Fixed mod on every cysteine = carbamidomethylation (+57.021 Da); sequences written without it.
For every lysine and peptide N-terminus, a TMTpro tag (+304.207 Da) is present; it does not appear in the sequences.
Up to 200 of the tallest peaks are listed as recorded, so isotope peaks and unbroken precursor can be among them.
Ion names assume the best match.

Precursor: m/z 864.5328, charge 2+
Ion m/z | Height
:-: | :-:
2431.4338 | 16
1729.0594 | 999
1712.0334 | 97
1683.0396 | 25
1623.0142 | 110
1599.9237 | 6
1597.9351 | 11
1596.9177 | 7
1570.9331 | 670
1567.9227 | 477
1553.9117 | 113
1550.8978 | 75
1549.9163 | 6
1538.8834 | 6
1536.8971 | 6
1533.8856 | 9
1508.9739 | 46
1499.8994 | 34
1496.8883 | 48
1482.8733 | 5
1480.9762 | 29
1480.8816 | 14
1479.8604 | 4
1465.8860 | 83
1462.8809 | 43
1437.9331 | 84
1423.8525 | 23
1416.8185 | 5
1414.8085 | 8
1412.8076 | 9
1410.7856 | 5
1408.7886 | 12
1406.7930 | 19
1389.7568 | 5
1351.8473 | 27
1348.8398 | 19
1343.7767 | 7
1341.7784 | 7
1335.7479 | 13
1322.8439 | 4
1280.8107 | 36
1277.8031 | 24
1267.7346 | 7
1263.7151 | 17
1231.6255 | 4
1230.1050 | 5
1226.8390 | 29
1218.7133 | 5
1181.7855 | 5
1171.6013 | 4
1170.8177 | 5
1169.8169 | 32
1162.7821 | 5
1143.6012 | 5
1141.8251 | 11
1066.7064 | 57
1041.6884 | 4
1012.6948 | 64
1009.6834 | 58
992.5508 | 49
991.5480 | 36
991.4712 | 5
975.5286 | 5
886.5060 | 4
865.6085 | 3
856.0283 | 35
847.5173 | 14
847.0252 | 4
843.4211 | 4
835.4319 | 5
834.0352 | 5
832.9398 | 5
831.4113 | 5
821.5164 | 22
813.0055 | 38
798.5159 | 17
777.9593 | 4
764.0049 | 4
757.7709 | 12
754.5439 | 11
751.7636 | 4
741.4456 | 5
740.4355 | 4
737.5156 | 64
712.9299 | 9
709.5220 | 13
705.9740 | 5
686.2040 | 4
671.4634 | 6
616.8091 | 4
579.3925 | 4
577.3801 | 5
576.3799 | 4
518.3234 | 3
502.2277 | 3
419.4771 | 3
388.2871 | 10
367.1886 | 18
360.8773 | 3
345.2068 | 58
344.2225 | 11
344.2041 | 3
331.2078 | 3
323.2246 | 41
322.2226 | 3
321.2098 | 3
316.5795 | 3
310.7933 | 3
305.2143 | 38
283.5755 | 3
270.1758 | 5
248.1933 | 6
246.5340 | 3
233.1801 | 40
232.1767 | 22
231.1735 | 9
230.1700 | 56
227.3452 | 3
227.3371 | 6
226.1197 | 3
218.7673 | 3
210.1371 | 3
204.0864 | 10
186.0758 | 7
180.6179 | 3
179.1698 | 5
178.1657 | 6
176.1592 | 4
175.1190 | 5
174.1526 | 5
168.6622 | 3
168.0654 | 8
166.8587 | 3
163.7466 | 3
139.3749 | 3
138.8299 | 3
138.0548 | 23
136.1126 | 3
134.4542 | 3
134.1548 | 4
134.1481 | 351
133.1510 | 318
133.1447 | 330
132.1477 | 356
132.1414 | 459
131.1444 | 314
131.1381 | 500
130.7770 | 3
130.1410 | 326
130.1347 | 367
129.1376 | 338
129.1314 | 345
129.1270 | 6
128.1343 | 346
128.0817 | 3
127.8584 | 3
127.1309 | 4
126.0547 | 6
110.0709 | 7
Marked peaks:
  127.13 tag reporter
  128.13 tag reporter
  129.13 tag reporter
  129.13 tag reporter
  129.14 tag reporter
  130.13 tag reporter
  130.14 tag reporter
  131.14 tag reporter
  131.14 tag reporter
  132.14 tag reporter
  132.15 tag reporter
  133.14 tag reporter
  133.15 tag reporter
  134.15 tag reporter
  134.15 tag reporter
  305.21 intact tag
  502.23 y5
  709.52 a1
  737.52 b1
  991.55 y7
  1141.83 a2
  1169.82 b2
  1170.82 b2 isotope
  1226.84 b3
  1437.93 b5
  1480.98 a6
  1508.97 b6
  1623.01 b7
Sequences that fit: {"KKGPNANS": "90%"}
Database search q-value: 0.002; Neutral mass: 1727.051 Da; Order not shown by the fragments: P4-N5

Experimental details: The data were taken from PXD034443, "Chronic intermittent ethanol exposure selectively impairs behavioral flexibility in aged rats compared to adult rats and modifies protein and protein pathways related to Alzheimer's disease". The specimen is from Rattus norvegicus. Experimental condition: material: hippocampus; time: aged (70 weeks old at start); tmt mix: ethanol gavage and water gavage rats; fraction: 19. Digested with trypsin. MS/MS acquired on Q Exactive HF.